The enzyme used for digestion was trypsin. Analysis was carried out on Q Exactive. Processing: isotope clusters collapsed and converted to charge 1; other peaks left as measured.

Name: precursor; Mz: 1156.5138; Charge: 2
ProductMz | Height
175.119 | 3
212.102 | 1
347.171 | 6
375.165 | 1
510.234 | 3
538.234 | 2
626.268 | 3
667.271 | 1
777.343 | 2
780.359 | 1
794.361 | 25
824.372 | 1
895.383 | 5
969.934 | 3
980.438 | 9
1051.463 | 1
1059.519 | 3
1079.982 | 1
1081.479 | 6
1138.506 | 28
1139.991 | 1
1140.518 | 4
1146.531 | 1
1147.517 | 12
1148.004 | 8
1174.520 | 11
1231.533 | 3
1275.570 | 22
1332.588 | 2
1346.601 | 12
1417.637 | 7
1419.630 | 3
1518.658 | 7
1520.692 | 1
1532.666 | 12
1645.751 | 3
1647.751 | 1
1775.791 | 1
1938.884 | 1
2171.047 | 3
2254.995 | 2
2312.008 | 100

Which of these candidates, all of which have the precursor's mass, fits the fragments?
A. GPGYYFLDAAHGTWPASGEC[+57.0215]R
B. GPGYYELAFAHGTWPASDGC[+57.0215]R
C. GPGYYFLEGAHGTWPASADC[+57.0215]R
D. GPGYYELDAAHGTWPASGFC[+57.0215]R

GPGYYELDAAHGTWPASGFC[+57.0215]R, choice D. Ion matches (b and y): 5 for A, 11 for B, 5 for C and 22 for D.

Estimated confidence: 99%
Fragment annotation: 175.119 [y1 +R]; 626.268 [y5]; 794.361 [y7 +PA]; 980.438 [y8 +W]; 1081.479 [y9 +T]; 1138.506 [y10 +G]; 1275.570 [y11 +H]; 1346.601 [y12 +A]; 1417.637 [y13 +A]; 1532.666 [y14 +D]; 1645.751 [y15 +L]; 2254.995 [y20]; 212.102 [b3 +GPG]; 375.165 [b4 +Y]; 538.234 [b5 +Y]; 667.271 [b6 +E]; 780.359 [b7 +L]; 895.383 [b8 +D]; 1174.520 [b11 +AAH]; 1231.533 [b12 +G]; 1332.588 [b13 +T]; 1518.658 [b14 +W]; 777.343 [y7-17]; 347.171 [a4]; 510.234 [a5]; 1147.517 [precursor-18(2+)]; 1148.004 [precursor-17(2+)]; 2312.008 [precursor]